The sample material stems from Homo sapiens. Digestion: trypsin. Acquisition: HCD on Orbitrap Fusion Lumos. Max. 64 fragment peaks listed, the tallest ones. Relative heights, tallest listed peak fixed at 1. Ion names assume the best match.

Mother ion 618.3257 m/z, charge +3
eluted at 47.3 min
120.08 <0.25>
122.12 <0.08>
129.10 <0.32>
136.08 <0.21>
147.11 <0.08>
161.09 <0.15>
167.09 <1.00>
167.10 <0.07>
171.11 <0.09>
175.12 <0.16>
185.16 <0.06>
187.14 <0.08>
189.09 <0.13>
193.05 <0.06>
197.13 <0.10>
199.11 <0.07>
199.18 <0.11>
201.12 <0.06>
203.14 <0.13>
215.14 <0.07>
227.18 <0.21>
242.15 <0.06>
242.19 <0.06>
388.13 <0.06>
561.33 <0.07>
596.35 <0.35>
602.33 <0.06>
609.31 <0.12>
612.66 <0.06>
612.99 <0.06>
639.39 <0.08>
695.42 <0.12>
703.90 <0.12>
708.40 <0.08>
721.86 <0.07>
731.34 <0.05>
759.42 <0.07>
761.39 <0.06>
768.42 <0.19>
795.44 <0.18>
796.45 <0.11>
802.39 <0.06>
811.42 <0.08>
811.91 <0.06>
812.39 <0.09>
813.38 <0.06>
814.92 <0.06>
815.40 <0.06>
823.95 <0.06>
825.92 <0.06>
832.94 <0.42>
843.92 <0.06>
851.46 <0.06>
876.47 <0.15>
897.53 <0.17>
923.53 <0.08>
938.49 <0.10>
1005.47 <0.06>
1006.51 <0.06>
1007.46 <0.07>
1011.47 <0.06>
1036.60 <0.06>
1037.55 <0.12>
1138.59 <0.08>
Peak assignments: 175.12 is y1, 561.33 is y5, 708.40 is y6, 795.44 is y7, 923.53 is y8, 1036.60 is y9, 639.39 is y11(2+), 703.90 is y12(2+), 768.42 is y13(2+), 832.94 is y14(2+), 876.47 is y15(2+), 189.09 is b2, 759.42 is y13-H2O(2+), 823.95 is y14-H2O(2+), 161.09 is a2, 120.08 is F immonium
Proposed peptides: {"TSEEELQLKSFSISVR": "99%"}
Mods: none
Chemical formula: C80H133N21O29
Precursor mass error: -1.4 ppm
Intensity explained: 29%
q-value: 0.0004
Protein match: Dolichyl pyrophosphate Man9GlcNAc2 alpha-1,3-glucosyltransferase (ALG6, Q9Y672)
Position in protein: 411-426
Measured neutral mass: 1851.955 Da